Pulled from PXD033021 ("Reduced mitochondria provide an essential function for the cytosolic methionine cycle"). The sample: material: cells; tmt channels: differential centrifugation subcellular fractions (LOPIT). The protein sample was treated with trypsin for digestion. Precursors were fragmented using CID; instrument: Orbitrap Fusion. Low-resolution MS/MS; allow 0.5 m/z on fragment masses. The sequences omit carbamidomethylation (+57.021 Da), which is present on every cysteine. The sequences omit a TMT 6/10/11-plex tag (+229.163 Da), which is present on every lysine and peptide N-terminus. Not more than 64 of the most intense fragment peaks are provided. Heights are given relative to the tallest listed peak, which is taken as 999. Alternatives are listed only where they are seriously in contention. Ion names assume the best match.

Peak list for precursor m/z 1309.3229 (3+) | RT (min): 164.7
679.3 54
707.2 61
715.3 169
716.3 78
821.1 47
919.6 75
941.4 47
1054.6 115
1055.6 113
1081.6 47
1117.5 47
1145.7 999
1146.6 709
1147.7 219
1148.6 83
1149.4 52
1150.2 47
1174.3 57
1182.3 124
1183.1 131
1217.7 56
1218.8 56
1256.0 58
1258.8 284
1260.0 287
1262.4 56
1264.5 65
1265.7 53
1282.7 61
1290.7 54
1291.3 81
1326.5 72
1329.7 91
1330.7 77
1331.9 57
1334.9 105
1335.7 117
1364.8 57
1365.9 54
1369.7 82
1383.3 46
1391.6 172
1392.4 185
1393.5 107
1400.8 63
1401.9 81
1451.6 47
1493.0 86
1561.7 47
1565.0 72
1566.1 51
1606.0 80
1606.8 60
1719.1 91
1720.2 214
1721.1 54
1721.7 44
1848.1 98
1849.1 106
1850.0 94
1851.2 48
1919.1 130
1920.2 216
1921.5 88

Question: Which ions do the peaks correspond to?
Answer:
  707.2 y5
  715.3 b5
  716.3 b5 iso1
  919.6 y7
  1054.6 b8
  1145.7 y9
  1146.6 y9 iso1
  1182.3 b19^2
  1258.8 y10
  1329.7 y11
  1330.7 y11 iso1
  1334.9 b22^2
  1364.8 b10
  1365.9 b10 iso1
  1391.6 b23^2
  1400.8 y12
  1493.0 b11
  1606.0 b12
  1606.8 b12 iso1
  1719.1 b13
  1848.1 b14
  1849.1 b14 iso1
  1919.1 b15

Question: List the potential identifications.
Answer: GTAQQPEIYFQLLEASNNEYAALPEIVQEQM(+15.99)R [0.99]

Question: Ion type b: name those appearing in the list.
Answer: b5, b8, b10, b11, b12, b13, b14, b15, b19, b22 and b23.

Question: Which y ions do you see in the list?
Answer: y5, y7, y9, y10, y11 and y12.

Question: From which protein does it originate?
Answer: pyruvate dehydrogenase (NADP(+)) (B0F472), residues 216 to 247 (not unique: other genes encoding it, 1).

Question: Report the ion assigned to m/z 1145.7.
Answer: At m/z 1145.7: y9, corresponding to the last 9 residues (PEIVQEQMR), charge 1+.